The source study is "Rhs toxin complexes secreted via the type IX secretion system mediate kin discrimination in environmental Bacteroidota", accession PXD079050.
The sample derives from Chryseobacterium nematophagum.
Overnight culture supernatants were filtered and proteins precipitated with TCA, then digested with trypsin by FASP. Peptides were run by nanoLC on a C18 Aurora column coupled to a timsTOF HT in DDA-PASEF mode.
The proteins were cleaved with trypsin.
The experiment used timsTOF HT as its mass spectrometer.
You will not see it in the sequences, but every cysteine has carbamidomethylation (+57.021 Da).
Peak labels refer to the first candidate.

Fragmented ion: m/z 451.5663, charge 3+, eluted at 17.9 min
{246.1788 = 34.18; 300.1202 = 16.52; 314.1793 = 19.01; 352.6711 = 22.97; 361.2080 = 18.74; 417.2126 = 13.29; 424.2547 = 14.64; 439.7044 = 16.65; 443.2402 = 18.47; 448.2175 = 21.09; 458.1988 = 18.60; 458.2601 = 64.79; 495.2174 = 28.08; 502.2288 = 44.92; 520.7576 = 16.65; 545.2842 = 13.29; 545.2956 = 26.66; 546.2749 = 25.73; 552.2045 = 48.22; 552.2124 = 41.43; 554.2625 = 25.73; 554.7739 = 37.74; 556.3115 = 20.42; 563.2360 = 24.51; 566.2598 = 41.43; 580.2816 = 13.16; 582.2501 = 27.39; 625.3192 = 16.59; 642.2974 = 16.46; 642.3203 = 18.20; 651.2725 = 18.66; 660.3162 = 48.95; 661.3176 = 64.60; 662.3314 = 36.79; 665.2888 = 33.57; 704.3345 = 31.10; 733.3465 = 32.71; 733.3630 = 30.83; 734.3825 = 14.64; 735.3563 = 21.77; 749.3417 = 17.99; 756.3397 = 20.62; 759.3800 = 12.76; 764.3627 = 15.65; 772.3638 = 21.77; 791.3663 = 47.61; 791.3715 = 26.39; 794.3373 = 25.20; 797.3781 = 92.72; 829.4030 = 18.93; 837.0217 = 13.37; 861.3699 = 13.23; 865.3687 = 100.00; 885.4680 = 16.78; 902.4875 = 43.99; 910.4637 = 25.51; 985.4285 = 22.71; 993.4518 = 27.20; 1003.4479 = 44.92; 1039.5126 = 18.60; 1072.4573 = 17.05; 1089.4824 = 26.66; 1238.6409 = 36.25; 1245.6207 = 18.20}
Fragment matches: 246.18: y2, 361.21: y3, 458.26: y4, 545.30: y5, 660.32: y6, 797.38: y7, 910.46: y8, 1039.51: y9, 1238.64: y11, 314.18: b3, 556.31: b5, 448.22: b8 2+, 554.26: b10 2+, 642.32: y6-H2O, 791.37: b7-NH3, 439.70: b8-NH3 2+, 1089.48: b10-H2O, 300.12: internal DSP, 495.22: internal EIHD
Ranked matches:
#1 NKAEIHDSPDVK [99%]
Chemical formula: C57H93N17O21
Error: +2.9 ppm
Share of listed intensity explained: 33%
Bonds covered: 9 of 11
Protein match: Uncharacterized protein (D1631_09590, A0A3M7LB99)
Protein positions: 96-107
Organism: Chryseobacterium nematophagum
Observed mass: 1351.677 Da
Residues whose order the peaks leave open: K2-A3, V11-K12